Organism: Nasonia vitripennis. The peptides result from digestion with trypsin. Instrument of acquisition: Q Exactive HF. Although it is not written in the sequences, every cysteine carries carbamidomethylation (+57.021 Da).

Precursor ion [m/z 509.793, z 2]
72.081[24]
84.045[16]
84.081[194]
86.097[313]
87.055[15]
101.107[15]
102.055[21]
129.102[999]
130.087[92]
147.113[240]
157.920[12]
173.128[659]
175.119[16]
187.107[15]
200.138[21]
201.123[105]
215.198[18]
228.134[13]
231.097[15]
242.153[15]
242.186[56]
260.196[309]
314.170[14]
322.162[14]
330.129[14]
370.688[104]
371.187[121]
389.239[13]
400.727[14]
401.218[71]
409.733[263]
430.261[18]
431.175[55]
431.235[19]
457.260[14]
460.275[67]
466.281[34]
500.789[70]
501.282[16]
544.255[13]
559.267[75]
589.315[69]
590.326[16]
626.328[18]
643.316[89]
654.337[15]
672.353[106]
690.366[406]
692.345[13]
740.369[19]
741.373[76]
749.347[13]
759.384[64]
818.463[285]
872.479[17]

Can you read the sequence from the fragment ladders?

Taking the precursor at m/z 509.793 with its charge of 2+, we get a neutral mass of 1017.571 Da.

For the y series, read from the C-terminus and start from water plus a proton (19.018):
y1 147.113: +128.095 = K
y2 260.196: +113.083 = L/I
y3 389.239: +129.043 = E
y4 460.275: +71.036 = A
y5 589.315: +129.040 = E
y6 690.366: +101.051 = T
y7 818.463: +128.097 = K
Last y ion to whole peptide (MH+): 200.12 = a gap that fits L/I + S, or T + V (order open)

Take a proton (1.007) as the start and read the b series from the N-terminus:
b2 201.123: +200.116 = a gap that fits L/I + S, or T + V (order open)
b4 430.261: +229.138 = a gap that fits K + T (order open)
b? 759.384: +329.123 = a gap, left open
b? 872.479: +113.095 = L/I
MH+ minus water minus the last b ion: 128.09 = K

Putting the steps together: [200.116]KTEAELK. This is not a full sequence. L = Leu or Ile.

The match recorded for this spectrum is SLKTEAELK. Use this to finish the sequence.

- SL: calculated 200.116, observed 200.116
Total: 1017.571 Da calculated, 1017.571 Da from the precursor.

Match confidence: 99%
Explained peaks: 147.113 [y1]; 260.196 [y2]; 389.239 [y3]; 460.275 [y4]; 589.315 [y5]; 690.366 [y6]; 818.463 [y7]; 409.733 [y7^2]; 201.123 [b2]; 430.261 [b4]; 759.384 [b7]; 872.479 [b8]; 129.102 [y1-H2O]; 130.087 [y1-NH3]; 242.186 [y2-H2O]; 672.353 [y6-H2O]; 400.727 [y7-H2O^2]; 401.218 [y7-NH3^2]; 741.373 [b7-H2O]; 371.187 [b7-H2O^2]; 173.128 [a2]; 500.789 [parent-H2O^2]; 501.282 [parent-NH3^2]; 231.097 [int. TE]; 314.170 [int. AEL]; 330.129 [int. EAE]; 431.175 [int. TEAE]; 84.045 [imm. E-H2O]; 84.081 [imm. K-NH3]; 86.097 [imm. L/I]; 101.107 [imm. K]; 102.055 [imm. E]